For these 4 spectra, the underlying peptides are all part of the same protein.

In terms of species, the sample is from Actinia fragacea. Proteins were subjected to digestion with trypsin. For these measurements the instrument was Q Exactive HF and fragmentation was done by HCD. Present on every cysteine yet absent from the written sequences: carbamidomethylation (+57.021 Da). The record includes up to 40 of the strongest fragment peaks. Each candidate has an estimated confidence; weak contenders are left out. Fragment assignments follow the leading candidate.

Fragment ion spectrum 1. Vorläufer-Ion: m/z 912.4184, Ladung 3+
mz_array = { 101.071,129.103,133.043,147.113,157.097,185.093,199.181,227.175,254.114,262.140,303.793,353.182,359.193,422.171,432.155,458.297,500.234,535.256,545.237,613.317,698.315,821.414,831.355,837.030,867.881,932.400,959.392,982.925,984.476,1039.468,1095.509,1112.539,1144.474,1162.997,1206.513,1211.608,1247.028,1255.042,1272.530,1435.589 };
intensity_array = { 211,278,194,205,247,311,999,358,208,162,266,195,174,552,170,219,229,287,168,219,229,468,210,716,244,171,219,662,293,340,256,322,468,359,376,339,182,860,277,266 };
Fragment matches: y1 +K at 147.11; y2 +N(deam) at 262.14; y3 +C at 422.17; y4 +I at 535.26; y5 +Y at 698.32; y7 +CT at 959.39; y9 +GQ at 1144.47; y10 +Q at 1272.53; y11 +Y at 1435.59; y14^2+ +GNK at 867.88; y15^2+ +E at 932.40; y16^2+ +T at 982.93; y17^2+ +L at 1039.47; y19^2+ +SC at 1163.00; y20^2+ +S at 1206.51; y21^2+ +P at 1255.04; y21^3+ at 837.03; b2 +LL at 227.18; y1-H2O at 129.10; a2 at 199.18; internal-PS-CO at 157.10; internal-PS at 185.09; internal-PSSC at 432.16; internal-PSSCL at 545.24; Q immonium at 101.07; C(cam) immonium at 133.04
Peptide: LLPSSCLTEGNKYQGQCTYICN(deam)K [almost certain]

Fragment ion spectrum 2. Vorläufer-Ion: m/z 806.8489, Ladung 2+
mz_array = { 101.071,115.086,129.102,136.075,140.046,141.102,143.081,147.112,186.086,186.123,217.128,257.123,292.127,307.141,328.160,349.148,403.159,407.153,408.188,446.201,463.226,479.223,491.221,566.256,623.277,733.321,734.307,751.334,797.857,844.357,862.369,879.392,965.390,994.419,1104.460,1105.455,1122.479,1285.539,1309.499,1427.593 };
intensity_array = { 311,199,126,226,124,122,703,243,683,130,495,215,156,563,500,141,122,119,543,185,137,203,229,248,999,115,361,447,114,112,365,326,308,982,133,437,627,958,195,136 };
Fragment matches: y1 +K at 147.11; y2 +C at 307.14; y3 +T at 408.19; y4 +A at 479.22; y5 +S at 566.26; y6 +G at 623.28; y7 +Q at 751.33; y8 +Q at 879.39; y9 +D at 994.42; y10 +Q at 1122.48; y11 +Y at 1285.54; b2 +AA at 143.08; b4 +GQ at 328.16; b5 +Y at 491.22; b7 +QD at 734.31; b8 +Q at 862.37; y1-H2O at 129.10; y7-H2O at 733.32; y10-H2O at 1104.46; y10-NH3 at 1105.46; b8-H2O at 844.36; a2 at 115.09; a5 at 463.23; internal-GQ at 186.09; internal-QQ at 257.12; internal-QY at 292.13; internal-GQY at 349.15; internal-YQD at 407.15; Q immonium at 101.07; Y immonium at 136.08
Peptide: AAGQYQDQQGSATCK [almost certain]

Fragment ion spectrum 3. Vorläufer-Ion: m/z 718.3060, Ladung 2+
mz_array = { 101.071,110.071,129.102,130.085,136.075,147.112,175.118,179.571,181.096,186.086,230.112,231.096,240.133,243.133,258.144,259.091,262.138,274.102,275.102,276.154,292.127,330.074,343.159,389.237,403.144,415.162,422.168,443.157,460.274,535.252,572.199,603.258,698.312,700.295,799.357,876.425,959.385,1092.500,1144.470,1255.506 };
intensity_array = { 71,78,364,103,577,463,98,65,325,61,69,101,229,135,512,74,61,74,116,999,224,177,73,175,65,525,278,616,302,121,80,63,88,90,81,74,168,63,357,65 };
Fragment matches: y1 +K at 147.11; y2 +N(deam) at 262.14; y3 +C at 422.17; y4 +I at 535.25; y5 +Y at 698.31; y6 +T at 799.36; y7 +C at 959.39; y9 +GQ at 1144.47; b2 +YQ at 292.13; y1-H2O at 129.10; y1-NH3 at 130.09; y10-NH3 at 1255.51; b2-NH3 at 275.10; Q immonium at 101.07; Y immonium at 136.08
Peptide: YQGQCTYICN(deam)K [highly likely]

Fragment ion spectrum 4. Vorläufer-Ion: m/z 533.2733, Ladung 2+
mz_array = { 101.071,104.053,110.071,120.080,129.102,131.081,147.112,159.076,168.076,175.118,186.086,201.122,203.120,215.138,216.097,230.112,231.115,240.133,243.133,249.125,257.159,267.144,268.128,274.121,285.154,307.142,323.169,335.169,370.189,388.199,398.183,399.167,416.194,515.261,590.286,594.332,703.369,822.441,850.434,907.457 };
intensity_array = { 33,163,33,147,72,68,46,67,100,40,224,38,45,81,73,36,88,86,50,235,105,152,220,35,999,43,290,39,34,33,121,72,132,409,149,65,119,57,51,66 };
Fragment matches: y1 +R at 175.12; y5 at 590.29; y6 +L at 703.37; y7 +F at 850.43; y8 +G at 907.46; b2 +SA at 159.08; b3 +G at 216.10; b6-H2O at 515.26; a2 at 131.08; Q immonium at 101.07; F immonium at 120.08
Peptide: SAGFLGQETR [highly likely]

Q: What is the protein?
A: Sushi, von Willebrand factor type A, EGF and pentraxin domain-containing protein 1-like (LOC116304347, A0A6P8IUS3, Actinia tenebrosa).

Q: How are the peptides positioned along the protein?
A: LLPSSCLTEGNKYQGQCTYICNK (358-380), YQGQCTYICNK (370-380), AAGQYQDQQGSATCK (678-692), SAGFLGQETR (810-819).

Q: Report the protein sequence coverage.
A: Sequence coverage is 5% (48 of 884 residues).